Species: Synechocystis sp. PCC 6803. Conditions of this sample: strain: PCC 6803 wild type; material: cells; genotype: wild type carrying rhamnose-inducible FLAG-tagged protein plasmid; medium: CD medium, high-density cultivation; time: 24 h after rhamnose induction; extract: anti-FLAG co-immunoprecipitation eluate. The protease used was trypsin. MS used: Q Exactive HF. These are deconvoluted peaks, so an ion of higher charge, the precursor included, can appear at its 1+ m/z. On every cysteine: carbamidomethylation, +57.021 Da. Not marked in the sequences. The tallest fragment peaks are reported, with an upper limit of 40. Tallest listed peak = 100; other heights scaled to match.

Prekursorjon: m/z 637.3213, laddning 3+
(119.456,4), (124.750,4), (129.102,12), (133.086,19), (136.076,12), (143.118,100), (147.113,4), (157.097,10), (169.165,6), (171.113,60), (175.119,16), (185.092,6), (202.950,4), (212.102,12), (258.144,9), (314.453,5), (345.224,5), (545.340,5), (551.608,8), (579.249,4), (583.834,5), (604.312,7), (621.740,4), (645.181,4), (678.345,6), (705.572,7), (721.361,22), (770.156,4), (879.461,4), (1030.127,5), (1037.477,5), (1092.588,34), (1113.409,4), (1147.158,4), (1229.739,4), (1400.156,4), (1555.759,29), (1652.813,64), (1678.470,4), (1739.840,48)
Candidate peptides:
  GISPNSFDGRGNYSLGIR - almost certain
Modifications: none; Formula: C82H128N26O27; Precursor mass error: -1.1 ppm; Explained intensity: 78%; Backbone bonds with an ion: 10 of 17; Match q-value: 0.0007; Source protein: Large ribosomal subunit protein uL5 (rplE, P73308); Position in protein: 117-134; Organism: Synechocystis sp.; Neutral mass: 1908.942 Da
Fragment matches: Imm-Y (136.076), a2 (143.118), SP-CO internal (157.097), b2 (171.113), y1 (175.119), SP internal (185.092), PN internal (212.102), b3 (258.144), y3 (345.224), y5 (545.340), y15^3+ (551.608), y11^2+ (604.312), y13^2+ (721.361), y8 (879.461), y10 (1092.588), y14 (1555.759), y15 (1652.813), y16 (1739.840)